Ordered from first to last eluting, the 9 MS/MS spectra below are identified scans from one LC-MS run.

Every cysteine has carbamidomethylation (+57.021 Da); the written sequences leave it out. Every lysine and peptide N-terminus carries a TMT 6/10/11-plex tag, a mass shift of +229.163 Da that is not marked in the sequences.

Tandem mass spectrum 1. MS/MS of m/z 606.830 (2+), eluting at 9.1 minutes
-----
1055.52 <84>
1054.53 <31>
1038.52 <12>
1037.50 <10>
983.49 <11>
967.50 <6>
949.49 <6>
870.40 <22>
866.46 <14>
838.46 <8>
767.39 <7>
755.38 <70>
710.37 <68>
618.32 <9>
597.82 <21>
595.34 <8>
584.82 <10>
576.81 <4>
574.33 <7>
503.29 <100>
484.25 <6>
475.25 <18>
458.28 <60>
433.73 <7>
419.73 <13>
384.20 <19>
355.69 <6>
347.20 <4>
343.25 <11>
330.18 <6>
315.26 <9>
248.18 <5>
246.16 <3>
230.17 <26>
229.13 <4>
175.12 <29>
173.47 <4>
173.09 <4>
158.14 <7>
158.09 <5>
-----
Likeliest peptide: LDHDGVTAR - 99%
Fragment assignments:
175.12: y1
246.16: y2
347.20: y3
503.29: y5
618.32: y6
755.38: y7
870.40: y8
343.25: b1
458.28: b2
595.34: b3
710.37: b4
355.69: b4(2+)
767.39: b5
384.20: b5(2+)
866.46: b6
433.73: b6(2+)
967.50: b7
484.25: b7(2+)
158.09: y1-NH3
229.13: y2-NH3
330.18: y3-NH3
949.49: b7-H2O
475.25: b7-H2O(2+)
315.26: a1
838.46: a6
597.82: precursor-H2O(2+)
173.09: int TA
230.17: intact tag

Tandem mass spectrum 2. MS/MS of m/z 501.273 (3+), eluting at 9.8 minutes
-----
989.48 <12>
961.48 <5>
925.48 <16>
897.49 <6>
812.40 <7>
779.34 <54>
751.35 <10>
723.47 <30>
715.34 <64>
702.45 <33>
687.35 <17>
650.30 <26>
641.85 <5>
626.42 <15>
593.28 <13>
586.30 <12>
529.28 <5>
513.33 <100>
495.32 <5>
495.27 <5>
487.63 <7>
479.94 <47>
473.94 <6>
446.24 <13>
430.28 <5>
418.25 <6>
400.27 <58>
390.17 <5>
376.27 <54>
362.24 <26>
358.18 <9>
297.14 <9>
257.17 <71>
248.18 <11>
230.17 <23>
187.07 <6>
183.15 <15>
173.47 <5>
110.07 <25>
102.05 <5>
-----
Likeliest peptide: SEM[Oxidation]GEPIHK - 99%
Fragment assignments:
376.27: y1
513.33: y2
257.17: y2(2+)
626.42: y3
723.47: y4
362.24: y4(2+)
446.24: b2
593.28: b3
650.30: b4
779.34: b5
989.48: b7
495.32: y2-H2O
529.28: b3-CH4SO
586.30: b4-CH4SO
715.34: b5-CH4SO
812.40: b6-CH4SO
925.48: b7-CH4SO
418.25: a2
751.35: a5
961.48: a7
479.94: precursor-CH4SO(3+)
495.27: precursor-H2O(3+)
187.07: int GE
102.05: imm E
110.07: imm H
230.17: intact tag

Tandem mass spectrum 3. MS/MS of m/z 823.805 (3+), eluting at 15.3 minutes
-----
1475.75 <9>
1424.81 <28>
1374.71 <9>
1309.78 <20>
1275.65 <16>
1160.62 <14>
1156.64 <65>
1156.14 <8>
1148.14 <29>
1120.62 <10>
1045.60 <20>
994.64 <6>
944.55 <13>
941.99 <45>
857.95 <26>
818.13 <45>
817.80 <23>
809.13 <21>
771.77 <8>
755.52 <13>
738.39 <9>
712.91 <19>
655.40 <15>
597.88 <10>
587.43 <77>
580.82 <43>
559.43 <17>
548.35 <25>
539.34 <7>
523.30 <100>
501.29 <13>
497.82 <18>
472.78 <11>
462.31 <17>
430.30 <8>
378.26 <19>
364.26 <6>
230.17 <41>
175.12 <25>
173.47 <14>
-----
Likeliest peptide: KPAPAATVDDTPKWER - 99%
Fragment assignments:
175.12: y1
944.55: y5
472.78: y5(2+)
1045.60: y6
523.30: y6(2+)
1160.62: y7
580.82: y7(2+)
1275.65: y8
1374.71: y9
1475.75: y10
738.39: y10(2+)
857.95: y13(2+)
941.99: y15(2+)
587.43: b1
755.52: b3
378.26: b3(2+)
462.31: b5(2+)
994.64: b6
497.82: b6(2+)
548.35: b7(2+)
597.88: b8(2+)
1309.78: b9
655.40: b9(2+)
1424.81: b10
712.91: b10(2+)
1148.14: b15(2+)
539.34: b7-H2O(2+)
559.43: a1
817.80: precursor-H2O(3+)
818.13: precursor-NH3(3+)
230.17: intact tag

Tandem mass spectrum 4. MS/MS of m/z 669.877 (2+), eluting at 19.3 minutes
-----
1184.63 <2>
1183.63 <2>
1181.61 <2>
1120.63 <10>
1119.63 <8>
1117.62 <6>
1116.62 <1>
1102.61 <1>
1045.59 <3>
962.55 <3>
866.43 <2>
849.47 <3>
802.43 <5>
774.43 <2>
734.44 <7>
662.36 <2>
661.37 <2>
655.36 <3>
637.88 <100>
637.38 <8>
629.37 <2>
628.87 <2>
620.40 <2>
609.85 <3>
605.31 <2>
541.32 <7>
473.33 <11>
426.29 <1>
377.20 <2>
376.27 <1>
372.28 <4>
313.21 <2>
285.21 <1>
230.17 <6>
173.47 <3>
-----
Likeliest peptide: M[Oxidation]IDNFPK - 99%
Fragment assignments:
376.27: y1
473.33: y2
620.40: y3
734.44: y4
849.47: y5
962.55: y6
377.20: b1
605.31: b3
866.43: b5
426.29: b2-CH4SO
541.32: b3-CH4SO
655.36: b4-CH4SO
802.43: b5-CH4SO
637.88: precursor-CH4SO(2+)
661.37: precursor-NH3(2+)
230.17: intact tag

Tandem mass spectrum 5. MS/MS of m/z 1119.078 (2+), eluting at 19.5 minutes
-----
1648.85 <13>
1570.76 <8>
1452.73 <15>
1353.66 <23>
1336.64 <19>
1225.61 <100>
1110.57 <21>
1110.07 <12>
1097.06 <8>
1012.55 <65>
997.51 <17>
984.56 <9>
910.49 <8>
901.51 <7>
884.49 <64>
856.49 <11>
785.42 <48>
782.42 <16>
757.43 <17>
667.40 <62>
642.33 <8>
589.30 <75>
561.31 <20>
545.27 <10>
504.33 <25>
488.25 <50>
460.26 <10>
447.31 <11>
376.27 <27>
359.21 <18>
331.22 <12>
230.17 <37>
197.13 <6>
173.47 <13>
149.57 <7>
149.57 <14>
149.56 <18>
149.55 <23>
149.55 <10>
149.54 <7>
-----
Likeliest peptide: EETPVVQPMSQDYGAK - 99%
Fragment assignments:
376.27: y1
447.31: y2
504.33: y3
667.40: y4
782.42: y5
910.49: y6
997.51: y7
1225.61: y9
1353.66: y10
1452.73: y11
1648.85: y13
359.21: b1
488.25: b2
589.30: b3
785.42: b5
884.49: b6
1012.55: b7
1570.76: b12
1336.64: y10-NH3
331.22: a1
460.26: a2
561.31: a3
757.43: a5
856.49: a6
984.56: a7
1110.07: precursor-H2O(2+)
1110.57: precursor-NH3(2+)
197.13: int PV
230.17: intact tag

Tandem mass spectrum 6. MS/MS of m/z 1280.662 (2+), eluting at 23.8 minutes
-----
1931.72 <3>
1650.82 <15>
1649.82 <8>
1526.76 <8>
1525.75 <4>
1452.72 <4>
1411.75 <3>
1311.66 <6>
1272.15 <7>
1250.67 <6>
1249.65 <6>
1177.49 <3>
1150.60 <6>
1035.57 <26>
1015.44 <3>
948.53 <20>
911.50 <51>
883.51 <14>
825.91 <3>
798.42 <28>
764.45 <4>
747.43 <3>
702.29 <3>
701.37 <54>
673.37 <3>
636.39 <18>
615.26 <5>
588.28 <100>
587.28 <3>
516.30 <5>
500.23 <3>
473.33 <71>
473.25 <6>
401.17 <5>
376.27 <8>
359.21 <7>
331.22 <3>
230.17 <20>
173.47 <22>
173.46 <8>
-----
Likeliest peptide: ENDLPIPTSDVDSPSQYPK - 99%
Fragment assignments:
376.27: y1
473.33: y2
636.39: y3
764.45: y4
948.53: y6
1035.57: y7
1150.60: y8
1249.65: y9
1649.82: y13
359.21: b1
473.25: b2
588.28: b3
701.37: b4
798.42: b5
911.50: b6
1311.66: b10
1525.75: b12
747.43: y4-NH3
331.22: a1
673.37: a4
883.51: a6
1272.15: precursor-NH3(2+)
401.17: int PTSD
500.23: int PTSDV
615.26: int PTSDVD
230.17: intact tag
1250.67: y9 M+1
1650.82: y13 M+1

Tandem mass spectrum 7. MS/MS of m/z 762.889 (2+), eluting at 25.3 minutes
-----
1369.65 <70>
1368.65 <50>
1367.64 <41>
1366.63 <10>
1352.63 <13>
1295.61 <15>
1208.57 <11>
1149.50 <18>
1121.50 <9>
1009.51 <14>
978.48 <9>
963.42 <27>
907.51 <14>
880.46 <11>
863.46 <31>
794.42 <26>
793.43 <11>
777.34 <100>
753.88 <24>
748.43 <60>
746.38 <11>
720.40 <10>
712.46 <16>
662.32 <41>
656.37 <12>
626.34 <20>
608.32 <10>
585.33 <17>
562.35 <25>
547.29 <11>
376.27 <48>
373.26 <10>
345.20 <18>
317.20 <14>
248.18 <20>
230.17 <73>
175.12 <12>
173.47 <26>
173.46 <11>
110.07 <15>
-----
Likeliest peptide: STEDDWWK - 99%
Fragment assignments:
376.27: y1
562.35: y2
748.43: y3
863.46: y4
978.48: y5
1208.57: y7
317.20: b1
547.29: b3
662.32: b4
777.34: b5
963.42: b6
1149.50: b7
1121.50: a7
753.88: precursor-H2O(2+)
230.17: intact tag

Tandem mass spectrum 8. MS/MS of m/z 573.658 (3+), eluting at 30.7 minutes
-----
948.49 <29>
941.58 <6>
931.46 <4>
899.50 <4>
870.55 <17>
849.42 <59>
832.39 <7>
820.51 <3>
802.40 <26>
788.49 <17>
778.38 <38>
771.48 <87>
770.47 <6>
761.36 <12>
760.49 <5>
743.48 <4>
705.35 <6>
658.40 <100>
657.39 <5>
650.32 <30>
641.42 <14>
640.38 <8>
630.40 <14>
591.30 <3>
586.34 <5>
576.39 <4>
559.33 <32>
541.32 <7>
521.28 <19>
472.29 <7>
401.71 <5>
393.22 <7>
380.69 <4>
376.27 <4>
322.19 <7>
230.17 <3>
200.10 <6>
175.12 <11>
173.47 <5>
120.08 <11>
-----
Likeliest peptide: LESVIVAQEQAFR - 99%
Fragment assignments:
175.12: y1
322.19: y2
393.22: y3
521.28: y4
650.32: y5
778.38: y6
849.42: y7
948.49: y8
472.29: b2
559.33: b3
658.40: b4
771.48: b5
870.55: b6
941.58: b7
761.36: y6-NH3
380.69: y6-H2O(2+)
832.39: y7-NH3
931.46: y8-NH3
541.32: b3-H2O
640.38: b4-H2O
630.40: a4
743.48: a5
200.10: int AQ
120.08: imm F
230.17: intact tag
Probably co-isolated: ELNIAEPFSLK (3+, m/z 573.67): y1 376.27, y3 576.39, b3 586.34, y5 820.51, b6 899.50

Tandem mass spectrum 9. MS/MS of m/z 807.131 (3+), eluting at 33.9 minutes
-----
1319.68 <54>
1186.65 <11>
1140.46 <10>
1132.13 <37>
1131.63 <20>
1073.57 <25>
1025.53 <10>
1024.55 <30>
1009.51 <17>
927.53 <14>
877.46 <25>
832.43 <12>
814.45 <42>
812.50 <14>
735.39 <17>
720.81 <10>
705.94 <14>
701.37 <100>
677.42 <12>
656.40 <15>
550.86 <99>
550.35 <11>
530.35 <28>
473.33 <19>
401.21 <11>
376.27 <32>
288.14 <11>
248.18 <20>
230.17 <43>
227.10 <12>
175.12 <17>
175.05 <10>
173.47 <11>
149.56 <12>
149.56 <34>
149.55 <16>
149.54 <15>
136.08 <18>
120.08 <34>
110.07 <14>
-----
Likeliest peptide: AITIKDPNVAAAITEMFR - 90%
Fragment assignments:
175.12: y1
1009.51: y9
1319.68: y12
550.86: b6(2+)
656.40: b8(2+)
705.94: b9(2+)
812.50: b12(2+)
120.08: imm F
230.17: intact tag

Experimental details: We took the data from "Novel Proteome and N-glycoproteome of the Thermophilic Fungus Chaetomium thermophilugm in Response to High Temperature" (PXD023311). Sample: Thermochaetoides thermophila. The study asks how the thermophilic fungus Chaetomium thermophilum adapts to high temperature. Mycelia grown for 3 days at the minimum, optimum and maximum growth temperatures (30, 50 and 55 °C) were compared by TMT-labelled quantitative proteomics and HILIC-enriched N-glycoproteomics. Experimental condition: strain: CGMCC 3.17990; material: mycelium; medium: CCM medium; time: 3 days growth; temperature: 30, 50 and 55 °C mixed in one TMT set; fraction: 7. The digesting enzyme was trypsin. How were the spectra acquired? On Q Exactive Plus, using HCD.